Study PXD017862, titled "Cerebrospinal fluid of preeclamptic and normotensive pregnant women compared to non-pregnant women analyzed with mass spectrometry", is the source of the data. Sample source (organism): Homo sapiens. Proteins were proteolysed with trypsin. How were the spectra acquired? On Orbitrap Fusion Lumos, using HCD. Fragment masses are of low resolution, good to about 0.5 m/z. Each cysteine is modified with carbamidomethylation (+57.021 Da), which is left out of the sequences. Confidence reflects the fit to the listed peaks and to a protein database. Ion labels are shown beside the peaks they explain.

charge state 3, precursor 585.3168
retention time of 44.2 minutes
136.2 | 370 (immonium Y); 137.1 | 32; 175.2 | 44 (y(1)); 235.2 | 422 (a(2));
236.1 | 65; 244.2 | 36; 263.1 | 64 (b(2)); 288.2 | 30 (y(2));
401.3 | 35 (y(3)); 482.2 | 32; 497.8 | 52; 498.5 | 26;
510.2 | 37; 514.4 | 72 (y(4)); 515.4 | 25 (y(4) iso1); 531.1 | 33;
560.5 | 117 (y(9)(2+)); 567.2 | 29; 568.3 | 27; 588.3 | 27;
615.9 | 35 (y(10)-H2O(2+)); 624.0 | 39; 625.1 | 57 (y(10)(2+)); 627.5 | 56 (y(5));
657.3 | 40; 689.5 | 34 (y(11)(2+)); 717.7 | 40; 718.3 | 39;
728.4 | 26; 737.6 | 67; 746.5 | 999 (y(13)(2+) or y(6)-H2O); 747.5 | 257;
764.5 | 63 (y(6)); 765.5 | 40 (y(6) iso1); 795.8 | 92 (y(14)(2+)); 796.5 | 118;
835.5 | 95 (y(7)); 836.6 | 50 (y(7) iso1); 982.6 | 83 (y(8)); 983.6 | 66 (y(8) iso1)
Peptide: YVGGQ(+0.98)EHFAHLLILR
P(correct): 0.90
Theoretical neutral mass: 1752.9311 Da
Backbone bonds with an ion: 13 of 14
Observed mass: 1752.929 Da
Stretches of unproven order: none